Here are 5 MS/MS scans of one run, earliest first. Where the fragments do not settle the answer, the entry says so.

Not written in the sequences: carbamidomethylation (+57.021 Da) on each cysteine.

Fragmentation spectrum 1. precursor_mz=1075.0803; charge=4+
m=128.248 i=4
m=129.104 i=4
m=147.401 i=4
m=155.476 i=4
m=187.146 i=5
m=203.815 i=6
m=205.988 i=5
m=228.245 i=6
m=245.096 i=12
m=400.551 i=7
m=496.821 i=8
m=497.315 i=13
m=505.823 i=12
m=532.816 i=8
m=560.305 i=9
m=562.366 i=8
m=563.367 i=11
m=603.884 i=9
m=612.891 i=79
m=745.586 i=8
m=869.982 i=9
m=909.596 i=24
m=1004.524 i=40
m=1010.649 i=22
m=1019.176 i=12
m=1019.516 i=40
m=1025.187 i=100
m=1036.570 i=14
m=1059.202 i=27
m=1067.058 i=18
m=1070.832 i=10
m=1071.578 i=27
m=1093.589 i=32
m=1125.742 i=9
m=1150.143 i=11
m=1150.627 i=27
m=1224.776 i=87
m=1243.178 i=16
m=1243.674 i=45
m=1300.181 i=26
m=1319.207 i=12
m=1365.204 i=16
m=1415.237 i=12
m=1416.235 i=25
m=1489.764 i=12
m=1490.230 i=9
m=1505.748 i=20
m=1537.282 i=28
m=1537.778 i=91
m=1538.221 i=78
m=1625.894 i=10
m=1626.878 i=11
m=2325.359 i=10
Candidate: KKLQGLVAATITPM(ox)TENGEINFSVIGQYVDYLVKEQGVK
Posterior probability: 90%
PTMs: oxidation on M14
Mass error: +4.8 ppm
Residues whose order the peaks leave open: L3-A9, P13-M14, T15-E16, G18-E19, F22-V24, G26-K34, E35-K39
Peak labels:
- b2 2+, 129.104
- internal PM(ox), 245.096
- b10-H2O 2+, 496.821
- b10-NH3 2+, 497.315
- b10 2+, 505.823
- y5, 560.305
- b11 2+, 562.366
- b12-H2O 2+, 603.884
- b12 2+, 612.891
- y15 2+, 869.982
- b9, 909.596
- b10, 1010.649
- y27 3+, 1025.187
- y18 2+, 1036.570
- parent-NH3 4+, 1070.832
- y19 2+, 1093.589
- y20 2+, 1150.143
- b12, 1224.776
- y22 2+, 1243.178
- y22 2+ isotope, 1243.674
- y23 2+, 1300.181
- y25 2+, 1415.237
- y27 2+, 1537.282
- y27 2+ isotope, 1537.778
- y14, 1625.894

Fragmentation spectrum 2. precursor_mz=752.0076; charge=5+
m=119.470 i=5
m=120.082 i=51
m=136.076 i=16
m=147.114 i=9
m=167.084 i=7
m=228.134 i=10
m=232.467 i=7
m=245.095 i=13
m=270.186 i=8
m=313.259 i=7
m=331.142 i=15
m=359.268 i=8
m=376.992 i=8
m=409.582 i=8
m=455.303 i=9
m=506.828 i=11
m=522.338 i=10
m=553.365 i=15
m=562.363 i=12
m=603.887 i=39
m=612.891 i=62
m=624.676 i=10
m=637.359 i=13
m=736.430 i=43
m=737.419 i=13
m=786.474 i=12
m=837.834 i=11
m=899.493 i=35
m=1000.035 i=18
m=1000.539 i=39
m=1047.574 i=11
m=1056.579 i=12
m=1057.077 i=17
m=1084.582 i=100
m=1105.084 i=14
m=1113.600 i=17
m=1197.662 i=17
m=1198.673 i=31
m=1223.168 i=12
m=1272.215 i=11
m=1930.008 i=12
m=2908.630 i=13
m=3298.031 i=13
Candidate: KKLQGLVAATITPM(ox)TENGEINFSVIGQYVDYLVK
Posterior probability: 90%
PTMs: oxidation on M14
Mass error: +4.3 ppm
Residues whose order the peaks leave open: K1-A9, T10-I11, P13-E19, F22-V24, G26-Q27, D30-Y31, L32-V33
Peak labels:
- immonium F, 120.082
- immonium Y, 136.076
- y1, 147.114
- internal IN, 228.134
- internal PM(ox), 245.095
- y3, 359.268
- b9 2+, 455.303
- b11-H2O 2+, 553.365
- b11 2+, 562.363
- b12-H2O 2+, 603.887
- b12 2+, 612.891
- y5, 637.359
- y6, 736.430
- y7, 899.493
- b19 2+, 1000.035
- b19 2+ isotope, 1000.539
- b20-H2O 2+, 1047.574
- b20 2+, 1056.579
- b20 2+ isotope, 1057.077
- y9, 1084.582
- b21-NH3 2+, 1105.084
- b21 2+, 1113.600
- y10, 1197.662

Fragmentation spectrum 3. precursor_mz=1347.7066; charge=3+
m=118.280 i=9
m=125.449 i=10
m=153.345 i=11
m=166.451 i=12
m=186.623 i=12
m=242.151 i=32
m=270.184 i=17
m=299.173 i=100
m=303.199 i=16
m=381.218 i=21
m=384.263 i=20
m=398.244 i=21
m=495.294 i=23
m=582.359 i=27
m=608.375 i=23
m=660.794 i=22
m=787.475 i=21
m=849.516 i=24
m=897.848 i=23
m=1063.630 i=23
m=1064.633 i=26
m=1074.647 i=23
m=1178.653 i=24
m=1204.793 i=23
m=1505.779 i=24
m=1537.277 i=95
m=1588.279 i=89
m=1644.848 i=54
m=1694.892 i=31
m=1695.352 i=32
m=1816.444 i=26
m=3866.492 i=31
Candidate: LQGLVAATITPM(ox)TENGEINFSVIGQYVDYLVKEQGVK
Posterior probability: 60%
Peak labels:
- b2, 242.151
- internal GLV, 270.184
- b3, 299.173
- internal QGLV, 398.244
- b6, 582.359
- y7, 787.475
- b9-H2O, 849.516
- y9, 1063.630
- y9 isotope, 1064.633
- y10, 1178.653
- y27 2+, 1537.277

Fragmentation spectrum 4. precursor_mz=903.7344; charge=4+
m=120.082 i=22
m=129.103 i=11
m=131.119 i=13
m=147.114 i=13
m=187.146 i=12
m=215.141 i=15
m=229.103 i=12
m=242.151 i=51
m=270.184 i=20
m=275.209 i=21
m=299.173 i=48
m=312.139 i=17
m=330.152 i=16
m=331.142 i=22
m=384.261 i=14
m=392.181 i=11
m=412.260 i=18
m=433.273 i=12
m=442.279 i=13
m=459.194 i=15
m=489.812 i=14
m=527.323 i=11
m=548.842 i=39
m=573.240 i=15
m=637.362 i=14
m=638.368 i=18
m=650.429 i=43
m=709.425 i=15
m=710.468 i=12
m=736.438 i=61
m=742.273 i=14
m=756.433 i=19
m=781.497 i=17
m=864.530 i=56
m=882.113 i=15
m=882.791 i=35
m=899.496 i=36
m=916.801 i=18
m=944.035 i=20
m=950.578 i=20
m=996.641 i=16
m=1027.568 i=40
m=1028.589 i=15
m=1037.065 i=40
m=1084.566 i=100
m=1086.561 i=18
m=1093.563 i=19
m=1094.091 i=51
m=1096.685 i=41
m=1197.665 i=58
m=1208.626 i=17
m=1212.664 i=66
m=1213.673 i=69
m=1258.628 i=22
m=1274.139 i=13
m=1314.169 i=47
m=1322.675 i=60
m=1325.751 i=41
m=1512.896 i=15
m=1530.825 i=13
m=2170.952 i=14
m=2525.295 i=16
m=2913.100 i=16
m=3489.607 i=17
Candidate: KLQGLVAATITPMTENGEINFSVIGQYVDYLVK
Posterior probability: 90%
PTMs: none
Mass error: +3.5 ppm
Residues whose order the peaks leave open: K1-A7, T9-T11, P12-N20, F21-V23, D29-V32
Peak labels:
- immonium F, 120.082
- y1-H2O, 129.103
- y1, 147.114
- internal VAA, 242.151
- internal GLV, 270.184
- internal LQG, 299.173
- internal TPM-H2O, 312.139
- internal TPM, 330.152
- internal LQGL, 412.260
- internal PMTE, 459.194
- b10-NH3 2+, 489.812
- b11 2+, 548.842
- internal PMTEN, 573.240
- y5, 637.362
- b7, 710.468
- y6, 736.438
- b8, 781.497
- b9-H2O, 864.530
- y7, 899.496
- y8, 1027.568
- y9, 1084.566
- b11, 1096.685
- y10, 1197.665
- y22 2+, 1258.628
- y13, 1530.825

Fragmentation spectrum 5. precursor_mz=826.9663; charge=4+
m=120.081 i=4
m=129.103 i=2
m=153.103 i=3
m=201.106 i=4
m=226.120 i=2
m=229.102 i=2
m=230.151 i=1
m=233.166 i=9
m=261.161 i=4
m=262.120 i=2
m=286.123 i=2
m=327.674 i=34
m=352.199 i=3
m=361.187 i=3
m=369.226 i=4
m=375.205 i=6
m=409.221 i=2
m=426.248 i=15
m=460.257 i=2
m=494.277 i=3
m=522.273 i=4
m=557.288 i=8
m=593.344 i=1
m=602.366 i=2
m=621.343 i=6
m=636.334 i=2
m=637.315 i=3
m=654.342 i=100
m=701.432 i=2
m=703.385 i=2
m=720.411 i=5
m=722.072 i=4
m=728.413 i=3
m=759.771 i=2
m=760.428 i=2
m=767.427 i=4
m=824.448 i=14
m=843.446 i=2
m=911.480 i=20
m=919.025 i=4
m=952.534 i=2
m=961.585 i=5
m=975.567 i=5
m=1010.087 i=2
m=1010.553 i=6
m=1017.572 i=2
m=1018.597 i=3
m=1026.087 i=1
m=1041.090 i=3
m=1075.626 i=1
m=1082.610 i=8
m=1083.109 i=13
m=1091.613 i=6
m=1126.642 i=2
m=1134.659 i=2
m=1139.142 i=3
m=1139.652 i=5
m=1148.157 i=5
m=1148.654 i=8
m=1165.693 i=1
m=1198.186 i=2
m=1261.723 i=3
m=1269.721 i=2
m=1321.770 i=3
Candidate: FINFVVKLGFGVSQTKAIMTLVSGIPMGPPR
Posterior probability: 99%
PTMs: none
Mass error: +3.7 ppm
Residues whose order the peaks leave open: F1-I2, K7-L8, G9-V12, S13-A17, P29-R31
Peak labels:
- immonium F, 120.081
- internal PM-CO, 201.106
- internal PM, 229.102
- internal TK, 230.151
- a2, 233.166
- b2, 261.161
- internal NF, 262.120
- internal PMG, 286.123
- y6 2+, 327.674
- y3-NH3, 352.199
- internal NFV, 361.187
- y3, 369.226
- b3, 375.205
- y4-NH3, 409.221
- y4, 426.248
- internal NFVV, 460.257
- a4, 494.277
- b4, 522.273
- y5, 557.288
- a5, 593.344
- b5, 621.343
- y6-NH3, 637.315
- y6, 654.342
- b6-NH3, 703.385
- b6, 720.411
- b14-NH3 2+, 760.428
- y7, 767.427
- y8, 824.448
- y9, 911.480
- b17 2+, 919.025
- b8, 961.585
- b18 2+, 975.567
- y10, 1010.553
- b19 2+, 1041.090
- b20-H2O 2+, 1082.610
- b20-NH3 2+, 1083.109
- b20 2+, 1091.613
- b21-H2O 2+, 1139.142
- b21-NH3 2+, 1139.652
- b21 2+, 1148.157
- b10-NH3, 1148.654
- b24 2+, 1269.721
- b12, 1321.770

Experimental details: Material from Homo sapiens was analysed. The protease used was trypsin. Frag. method: HCD.